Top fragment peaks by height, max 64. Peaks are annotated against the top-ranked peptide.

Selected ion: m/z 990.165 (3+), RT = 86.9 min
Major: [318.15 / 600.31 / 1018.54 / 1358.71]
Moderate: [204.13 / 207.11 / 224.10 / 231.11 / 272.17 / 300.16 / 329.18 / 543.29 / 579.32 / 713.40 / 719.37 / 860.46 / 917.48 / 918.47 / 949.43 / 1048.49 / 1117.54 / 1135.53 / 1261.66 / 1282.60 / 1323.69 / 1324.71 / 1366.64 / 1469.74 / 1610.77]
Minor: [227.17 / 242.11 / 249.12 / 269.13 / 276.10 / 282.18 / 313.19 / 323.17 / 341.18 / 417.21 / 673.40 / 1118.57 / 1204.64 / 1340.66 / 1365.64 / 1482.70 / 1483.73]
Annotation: 1358.71 is y15; 600.31 is y7; 1018.54 is y11; 1048.49 is b10; 917.48 is y10; 713.40 is y8; 949.43 is b9; 543.29 is y6; 1469.74 is y16-NH3; 1610.77 is b15; 719.37 is b7; 1135.53 is b11; 329.18 is internal-TVQ; 204.13 is y2; 1261.66 is y14; 224.10 is internal-PGS-H2O; 860.46 is y9; 1366.64 is b13-H2O M+1; 1282.60 is b12; 231.11 is internal-FT-H2O; 1204.64 is y13; 1365.64 is b13-H2O; 249.12 is internal-FT; 242.11 is internal-PGS; 341.18 is internal-PGSV
Potential peptides:
- FGDKTAVDDVSFTVQPGSVTGFLGPNGAGK (prob. 0.99)
Modified residues: none
Molecular formula: C132H202N34O44
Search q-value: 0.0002
Observed mass: 2967.473 Da
Order not fixed by the main ion series: F1-V7, T13-Q15, S18-V19, P25-A28, G29-K30

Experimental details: Sample: Microbacterium sp. Experimental condition: strain: HG3. The peptides result from digestion with trypsin. Acquisition was done on Q Exactive HF.